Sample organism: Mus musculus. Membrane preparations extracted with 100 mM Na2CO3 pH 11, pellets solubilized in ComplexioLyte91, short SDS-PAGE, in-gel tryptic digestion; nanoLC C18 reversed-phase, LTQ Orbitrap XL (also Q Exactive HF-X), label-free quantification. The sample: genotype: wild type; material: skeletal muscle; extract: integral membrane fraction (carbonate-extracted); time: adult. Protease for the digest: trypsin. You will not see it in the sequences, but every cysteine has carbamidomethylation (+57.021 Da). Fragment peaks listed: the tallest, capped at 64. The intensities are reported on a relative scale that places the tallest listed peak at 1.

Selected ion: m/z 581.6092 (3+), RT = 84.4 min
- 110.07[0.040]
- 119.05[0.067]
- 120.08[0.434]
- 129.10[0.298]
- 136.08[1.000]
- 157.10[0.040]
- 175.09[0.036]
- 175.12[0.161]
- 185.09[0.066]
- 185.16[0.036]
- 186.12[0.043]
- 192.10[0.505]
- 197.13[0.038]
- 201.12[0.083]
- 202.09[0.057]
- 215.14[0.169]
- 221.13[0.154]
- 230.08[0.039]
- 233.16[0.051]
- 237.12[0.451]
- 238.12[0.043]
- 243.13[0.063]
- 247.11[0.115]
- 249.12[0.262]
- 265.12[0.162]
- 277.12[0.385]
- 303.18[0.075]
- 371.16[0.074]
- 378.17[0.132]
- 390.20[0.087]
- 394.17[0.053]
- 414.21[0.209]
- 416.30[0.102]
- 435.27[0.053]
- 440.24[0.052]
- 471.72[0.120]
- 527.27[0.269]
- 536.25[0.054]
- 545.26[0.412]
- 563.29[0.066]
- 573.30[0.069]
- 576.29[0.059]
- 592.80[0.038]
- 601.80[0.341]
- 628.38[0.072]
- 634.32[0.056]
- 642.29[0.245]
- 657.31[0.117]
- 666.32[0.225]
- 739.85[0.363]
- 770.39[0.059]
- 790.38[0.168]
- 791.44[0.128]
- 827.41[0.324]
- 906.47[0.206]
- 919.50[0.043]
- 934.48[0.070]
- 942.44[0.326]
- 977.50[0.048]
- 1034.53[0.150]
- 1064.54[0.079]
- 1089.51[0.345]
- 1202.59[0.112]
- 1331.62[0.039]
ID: YTFEIFDGKDSHQR
Certainty: firm
Close rivals: none in contention
Modifications: none | Chemical formula: C78H111N21O25 | Monoisotopic mass: 1741.8060 Da | Precursor mass error: -0.1 ppm | From protein: Myomesin 2 (Myom2, Q14BI5) | Taxon: Mus musculus | Order taken from the database: none
Peak labels:
- 110.07[0.040] <Imm-H>
- 119.05[0.067] <?>
- 120.08[0.434] <Imm-F>
- 129.10[0.298] <?>
- 136.08[1.000] <Imm-Y>
- 157.10[0.040] <?>
- 175.09[0.036] <?>
- 175.12[0.161] <y1>
- 185.09[0.066] <?>
- 185.16[0.036] <?>
- 186.12[0.043] <GK internal>
- 192.10[0.505] <?>
- 197.13[0.038] <?>
- 201.12[0.083] <?>
- 202.09[0.057] <?>
- 215.14[0.169] <EI-CO internal>
- 221.13[0.154] <TF-CO internal>
- 230.08[0.039] <?>
- 233.16[0.051] <?>
- 237.12[0.451] <a2>
- 238.12[0.043] <?>
- 243.13[0.063] <EI internal>
- 247.11[0.115] <b2-H2O>
- 249.12[0.262] <TF internal>
- 265.12[0.162] <b2>
- 277.12[0.385] <FE internal>
- 303.18[0.075] <y2>
- 371.16[0.074] <?>
- 378.17[0.132] <TFE internal>
- 390.20[0.087] <FEI internal>
- 394.17[0.053] <b3-H2O>
- 414.21[0.209] <y7^2>
- 416.30[0.102] <?>
- 435.27[0.053] <?>
- 440.24[0.052] <y3>
- 471.72[0.120] <y8^2>
- 527.27[0.269] <y4>
- 536.25[0.054] <y9-H2O^2>
- 545.26[0.412] <y9^2>
- 563.29[0.066] <?>
- 573.30[0.069] <?>
- 576.29[0.059] <?>
- 592.80[0.038] <y10-H2O^2>
- 601.80[0.341] <y10^2>
- 628.38[0.072] <?>
- 634.32[0.056] <?>
- 642.29[0.245] <y5>
- 657.31[0.117] <y11-H2O^2>
- 666.32[0.225] <y11^2>
- 739.85[0.363] <y12^2>
- 770.39[0.059] <y6>
- 790.38[0.168] <y13^2>
- 791.44[0.128] <?>
- 827.41[0.324] <y7>
- 906.47[0.206] <?>
- 919.50[0.043] <?>
- 934.48[0.070] <?>
- 942.44[0.326] <y8>
- 977.50[0.048] <?>
- 1034.53[0.150] <?>
- 1064.54[0.079] <?>
- 1089.51[0.345] <y9>
- 1202.59[0.112] <y10>
- 1331.62[0.039] <y11>
Probably co-isolated: KQDLQDLFR, charge 2, m/z 581.81; its peaks: 435.27 y3, 791.44 y6, 906.47 y7, 1034.53 y8